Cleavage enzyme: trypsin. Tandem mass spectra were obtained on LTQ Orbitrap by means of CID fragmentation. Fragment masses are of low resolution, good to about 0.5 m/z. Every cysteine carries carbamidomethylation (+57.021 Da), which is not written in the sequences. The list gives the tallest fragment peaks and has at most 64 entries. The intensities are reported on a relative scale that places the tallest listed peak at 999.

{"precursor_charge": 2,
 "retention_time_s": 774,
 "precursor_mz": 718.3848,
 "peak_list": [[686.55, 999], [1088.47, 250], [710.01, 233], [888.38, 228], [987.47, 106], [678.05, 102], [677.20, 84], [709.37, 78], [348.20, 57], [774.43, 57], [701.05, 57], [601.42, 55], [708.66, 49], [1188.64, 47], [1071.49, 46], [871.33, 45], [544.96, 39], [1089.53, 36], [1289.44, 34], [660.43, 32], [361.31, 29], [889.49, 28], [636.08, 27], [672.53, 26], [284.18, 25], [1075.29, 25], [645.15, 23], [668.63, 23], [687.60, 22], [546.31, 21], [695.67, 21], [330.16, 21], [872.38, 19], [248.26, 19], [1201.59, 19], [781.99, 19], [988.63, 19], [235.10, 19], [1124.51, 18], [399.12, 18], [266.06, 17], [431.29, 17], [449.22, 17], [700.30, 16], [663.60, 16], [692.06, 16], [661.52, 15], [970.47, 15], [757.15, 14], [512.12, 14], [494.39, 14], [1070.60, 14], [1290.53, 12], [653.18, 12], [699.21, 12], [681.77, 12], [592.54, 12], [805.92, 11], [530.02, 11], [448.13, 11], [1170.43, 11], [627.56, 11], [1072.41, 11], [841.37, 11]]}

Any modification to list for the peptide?
Yes. Modification list: oxidation on M1.

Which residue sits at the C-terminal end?
Lysine, symbol K.

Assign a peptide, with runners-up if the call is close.
M(ox)SITVNNNGKITK
ID confidence: 0.99

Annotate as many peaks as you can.
361.31 = y3 +ITK, 546.31 = y5 +GK, 660.43 = y6 +N, 774.43 = y7 +N, 888.38 = y8 +N, 987.47 = y9 +V, 1088.47 = y10 +T, 544.96 = y10^2, 601.42 = y11^2 +I, 348.20 = b3 +M(ox)SI, 1188.64 = b11, 1289.44 = b12 +T, 871.33 = y8-NH3, 1071.49 = y10-NH3, 330.16 = b3-H2O, 709.37 = precursor-H2O^2, 661.52 = y6 isotope, 889.49 = y8 isotope, 988.63 = y9 isotope, 1072.41 = y10-NH3 isotope, 1089.53 = y10 isotope, 1290.53 = b12 isotope

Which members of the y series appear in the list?
y3, y5, y6, y7, y8, y9, y10 and y11.

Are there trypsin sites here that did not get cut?
1, on the C-terminal side of K10.

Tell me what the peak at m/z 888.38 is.
The ion y8 accounts for m/z 888.38: the last 8 residues (NNNGKITK), charge 1+.

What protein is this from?
Lipoprotein, FMN-binding protein (lp_1070, F9UMN8), residues 79 to 91.